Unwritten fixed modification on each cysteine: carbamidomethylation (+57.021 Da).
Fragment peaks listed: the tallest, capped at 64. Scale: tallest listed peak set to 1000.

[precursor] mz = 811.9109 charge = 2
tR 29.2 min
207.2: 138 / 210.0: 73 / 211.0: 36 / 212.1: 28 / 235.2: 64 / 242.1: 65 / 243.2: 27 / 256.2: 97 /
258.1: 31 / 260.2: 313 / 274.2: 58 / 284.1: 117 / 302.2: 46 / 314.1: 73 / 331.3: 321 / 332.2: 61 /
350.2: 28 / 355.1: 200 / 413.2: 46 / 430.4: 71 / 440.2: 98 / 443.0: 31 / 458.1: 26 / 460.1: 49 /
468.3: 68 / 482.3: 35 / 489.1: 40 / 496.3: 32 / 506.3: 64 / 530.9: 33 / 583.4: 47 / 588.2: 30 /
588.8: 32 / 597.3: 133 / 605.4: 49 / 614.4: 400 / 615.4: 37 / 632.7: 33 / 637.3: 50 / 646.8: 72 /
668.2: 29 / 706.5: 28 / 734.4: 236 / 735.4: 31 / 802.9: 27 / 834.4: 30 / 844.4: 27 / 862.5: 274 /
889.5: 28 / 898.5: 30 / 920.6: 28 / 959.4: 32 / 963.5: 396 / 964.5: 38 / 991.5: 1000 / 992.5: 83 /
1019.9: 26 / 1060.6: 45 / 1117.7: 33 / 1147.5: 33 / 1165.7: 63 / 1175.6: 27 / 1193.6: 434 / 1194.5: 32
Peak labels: 991.5 = b8, 1193.6 = b9, 614.4 = y5-H2O, 963.5 = a8, 331.3 = y3, 260.2 = y2, 862.5 = b7, 734.4 = b6, 207.2 = a2, 597.3 = b9++, 992.5 = b8 iso1, 430.4 = y4, 235.2 = b2, 506.3 = b4, 605.4 = b5, 1117.7 = y9, 1194.5 = b9 iso1, 735.4 = b6 iso1, 706.5 = a6, 350.2 = b3, 889.5 = y7, 1175.6 = b9-H2O, 844.4 = b7-H2O
Best hit: AYDRVEQEW[Oxidation]VAIK, probability 0.90
Modifications: oxidation on W9
Chemical formula: C73H111N19O23
Theoretical neutral mass: 1621.8100 Da
Error: -1.7 ppm
Matched intensity: 67%
Bonds covered: 10 of 12
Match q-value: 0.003
Protein match: Dual specificity tyrosine-phosphorylation-regulated kinase 1A (DYRK1A, Q13627)
Taxon: Homo sapiens
Neutral mass: 1621.807 Da

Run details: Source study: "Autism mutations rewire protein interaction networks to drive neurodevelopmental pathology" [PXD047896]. organism=Homo sapiens. The sample: method: Orbitrap Fusion Lumos, label-free. For digestion, trypsin was used. Fragmentation technique: HCD. Fragment tolerance: 0.5 m/z.